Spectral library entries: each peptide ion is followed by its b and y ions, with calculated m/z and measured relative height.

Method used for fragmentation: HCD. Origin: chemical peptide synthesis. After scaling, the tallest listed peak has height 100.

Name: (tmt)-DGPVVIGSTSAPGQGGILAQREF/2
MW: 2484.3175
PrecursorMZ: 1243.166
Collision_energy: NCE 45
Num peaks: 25
166.086 1 y1
345.197 97 b1
402.219 61 b2
451.230 8 y3
499.271 49 b3
579.289 4 y4
598.340 100 b4
650.326 7 y5
697.408 56 b5
763.410 5 y6
810.492 13 b6
867.514 6 b7
933.515 4 y8
954.546 4 b8
990.537 4 y9
1055.593 1 b9
1118.595 2 y10
1142.625 3 b10
1175.617 2 y11
1213.663 3 b11
1272.670 8 y12
1343.707 3 y13
1430.739 3 y14
1675.840 3 y17
1788.924 1 y18

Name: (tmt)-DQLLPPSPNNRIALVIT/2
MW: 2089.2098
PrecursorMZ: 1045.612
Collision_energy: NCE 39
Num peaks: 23
345.197 50 b1
473.256 100 b2
586.340 91 b3
696.404 1 y13++
699.424 50 b4
731.404 3 b11++
785.524 1 y7
787.946 2 b12++
796.477 2 b5
809.488 2 y15++
823.465 4 b13++
880.007 5 b14++
899.567 2 y8
929.541 3 b15++
980.561 3 b7
986.083 1 b16++
1110.663 4 y10
1197.695 3 y11
1294.748 7 y12
1391.801 34 y13
1504.885 4 y14
1617.969 1 y15
1746.027 2 y16

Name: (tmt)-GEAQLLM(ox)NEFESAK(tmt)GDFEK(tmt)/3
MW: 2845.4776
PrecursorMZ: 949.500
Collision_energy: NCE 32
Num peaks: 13
376.276 75 y1
416.234 50 b2
591.350 50 y6++
615.330 50 b4
652.387 100 y3
670.385 100 y8++
728.414 75 b5
808.440 50 y10++
824.435 50 y5
841.498 50 b6
929.983 25 y12++
1012.032 25 b14++
1098.056 25 b16++